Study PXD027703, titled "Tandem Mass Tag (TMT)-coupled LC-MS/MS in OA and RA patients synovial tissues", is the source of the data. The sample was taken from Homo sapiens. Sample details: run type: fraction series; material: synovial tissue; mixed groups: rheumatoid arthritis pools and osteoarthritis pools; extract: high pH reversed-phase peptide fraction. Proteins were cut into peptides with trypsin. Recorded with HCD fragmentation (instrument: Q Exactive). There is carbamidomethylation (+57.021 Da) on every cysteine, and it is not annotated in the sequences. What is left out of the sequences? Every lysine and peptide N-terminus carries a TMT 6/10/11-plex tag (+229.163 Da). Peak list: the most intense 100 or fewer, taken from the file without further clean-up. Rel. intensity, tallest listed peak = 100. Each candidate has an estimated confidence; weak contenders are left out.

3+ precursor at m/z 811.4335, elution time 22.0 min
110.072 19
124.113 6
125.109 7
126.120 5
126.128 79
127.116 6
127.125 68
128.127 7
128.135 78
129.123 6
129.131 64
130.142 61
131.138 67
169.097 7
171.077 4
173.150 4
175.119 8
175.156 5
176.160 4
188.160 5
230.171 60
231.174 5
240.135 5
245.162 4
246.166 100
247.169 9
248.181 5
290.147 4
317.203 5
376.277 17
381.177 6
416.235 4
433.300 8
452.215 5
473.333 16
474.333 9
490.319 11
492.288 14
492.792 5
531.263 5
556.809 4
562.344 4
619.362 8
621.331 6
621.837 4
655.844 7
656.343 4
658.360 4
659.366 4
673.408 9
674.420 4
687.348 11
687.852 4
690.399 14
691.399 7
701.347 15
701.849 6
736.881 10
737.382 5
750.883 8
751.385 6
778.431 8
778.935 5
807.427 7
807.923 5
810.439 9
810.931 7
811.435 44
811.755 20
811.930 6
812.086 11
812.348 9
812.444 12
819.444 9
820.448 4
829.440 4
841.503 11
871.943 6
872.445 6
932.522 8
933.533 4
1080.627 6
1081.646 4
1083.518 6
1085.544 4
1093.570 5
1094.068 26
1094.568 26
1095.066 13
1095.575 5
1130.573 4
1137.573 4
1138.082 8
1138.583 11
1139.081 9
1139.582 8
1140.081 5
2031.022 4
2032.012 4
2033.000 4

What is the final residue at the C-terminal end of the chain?
Lysine, K.

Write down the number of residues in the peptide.
Peptide length = 15 residues.

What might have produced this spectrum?
- SHGKDEECVLEAENK - 0.99

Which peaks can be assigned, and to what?
Imm-H = 110.072; tag reporter = 126.120; tag reporter = 126.128; tag reporter = 127.125; tag reporter = 128.127; tag reporter = 128.135; tag reporter = 129.131; tag reporter = 130.142; tag reporter = 131.138; tag ion = 230.171; tag ion iso1 = 231.174; b_1 = 317.203; y_1 = 376.277; y_2 = 490.319; b_5^2+ = 492.288; b_5^2+ iso1 = 492.792; b_6^2+ = 556.809; y_3 = 619.362; b_7^2+ = 621.331; b_7^2+ iso1 = 621.837; y_4 = 690.399; y_4 iso1 = 691.399; b_8^2+ = 701.347; b_8^2+ iso1 = 701.849; b_9^2+ = 750.883; b_9^2+ iso1 = 751.385; b_10^2+ = 807.427; b_10^2+ iso1 = 807.923; y_5 = 819.444; y_5 iso1 = 820.448; b_11^2+ = 871.943; b_11^2+ iso1 = 872.445; y_6 = 932.522; y_6 iso1 = 933.533